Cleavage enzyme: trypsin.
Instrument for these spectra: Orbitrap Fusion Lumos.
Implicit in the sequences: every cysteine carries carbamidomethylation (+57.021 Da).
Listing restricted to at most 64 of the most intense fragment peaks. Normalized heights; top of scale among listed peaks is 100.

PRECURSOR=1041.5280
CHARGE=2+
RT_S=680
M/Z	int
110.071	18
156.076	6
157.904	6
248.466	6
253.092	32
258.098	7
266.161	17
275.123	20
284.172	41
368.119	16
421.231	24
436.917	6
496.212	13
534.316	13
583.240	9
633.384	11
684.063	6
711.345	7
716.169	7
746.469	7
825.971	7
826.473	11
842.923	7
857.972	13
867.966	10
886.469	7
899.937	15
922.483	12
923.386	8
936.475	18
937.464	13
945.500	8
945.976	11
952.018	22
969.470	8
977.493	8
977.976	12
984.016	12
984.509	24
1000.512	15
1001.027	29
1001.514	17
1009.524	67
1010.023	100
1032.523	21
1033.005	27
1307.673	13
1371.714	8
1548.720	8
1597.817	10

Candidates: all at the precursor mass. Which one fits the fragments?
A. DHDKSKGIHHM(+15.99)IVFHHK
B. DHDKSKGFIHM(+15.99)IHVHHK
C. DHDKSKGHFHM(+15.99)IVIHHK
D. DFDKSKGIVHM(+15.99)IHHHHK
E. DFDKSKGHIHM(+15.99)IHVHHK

DHDKSKGHFHM(+15.99)IVIHHK, labeled C.

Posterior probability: 0.98
Labelled peaks:
1010.02 precursor-CH4SO^2 isotope
1009.52 precursor-CH4SO^2
284.17 y2
253.09 b2
1033.01 precursor-NH3^2
421.23 y3
984.51 y16^2 isotope
952.02 y16-CH4SO^2
1032.52 precursor-H2O^2
110.07 imm. H
266.16 y2-H2O
368.12 b3
899.94 b15^2
534.32 y4
857.97 y14^2
496.21 b4
984.02 y16^2
633.38 y5
826.47 y14-CH4SO^2 isotope
1597.82 b14-CH4SO
583.24 b5
1548.72 b13
1371.71 y11
711.35 b6
746.47 y6
825.97 y14-CH4SO^2